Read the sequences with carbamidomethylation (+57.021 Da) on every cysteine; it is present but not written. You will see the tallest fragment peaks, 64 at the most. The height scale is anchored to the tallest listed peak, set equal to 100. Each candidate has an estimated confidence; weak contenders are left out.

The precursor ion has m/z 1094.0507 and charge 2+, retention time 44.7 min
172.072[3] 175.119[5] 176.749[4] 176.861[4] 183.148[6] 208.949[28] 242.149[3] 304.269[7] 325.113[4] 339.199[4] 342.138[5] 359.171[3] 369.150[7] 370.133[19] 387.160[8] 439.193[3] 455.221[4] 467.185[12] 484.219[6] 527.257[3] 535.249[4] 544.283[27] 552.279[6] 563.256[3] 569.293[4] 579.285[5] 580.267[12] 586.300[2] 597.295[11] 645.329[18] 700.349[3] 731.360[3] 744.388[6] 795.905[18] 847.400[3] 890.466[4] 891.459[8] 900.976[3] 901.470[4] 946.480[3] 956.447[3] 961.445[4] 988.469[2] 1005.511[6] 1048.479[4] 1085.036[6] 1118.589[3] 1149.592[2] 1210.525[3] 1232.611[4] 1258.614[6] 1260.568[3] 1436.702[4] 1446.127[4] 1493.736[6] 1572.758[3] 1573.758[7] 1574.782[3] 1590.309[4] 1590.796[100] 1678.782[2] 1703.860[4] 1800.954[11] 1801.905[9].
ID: QSGNPLPGGFNLNFVTPSGQR
Conf.: 0.99
Mods: none | Calculated mass: 2186.0869 Da | Precursor mass error: -0.0 ppm | Explained intensity: 68% | Protein match: Apical membrane antigen AMA1 (TGGT1_255260, S7WI53) | Position in protein: 150-170 | Neutral mass: 2186.087 Da
Assignments: 175.119 y1; 544.283 y5; 645.329 y6; 744.388 y7; 891.459 y8; 1005.511 y9; 1118.589 y10; 1436.702 y13; 1493.736 y14; 1590.796 y15; 795.905 y15^2+; 1703.860 y16; 1800.954 y17; 900.976 y17^2+; 387.160 b4; 484.219 b5; 597.295 b6; 527.257 y5-17; 988.469 y9-17; 1573.758 y15-17; 369.150 b4-18; 370.133 b4-17; 467.185 b5-17; 579.285 b6-18; 580.267 b6-17; 1085.036 precursor-18^2+; 172.072 int. GN; 359.171 int. PGGF; 586.300 int. PGGFNL; 901.470 y17^2+ 13C

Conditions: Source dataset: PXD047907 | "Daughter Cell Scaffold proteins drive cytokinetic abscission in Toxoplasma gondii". Material from Toxoplasma gondii GT1 was analysed. Sample details: material: tachyzoites. For digestion, trypsin was used. Measured on Q Exactive.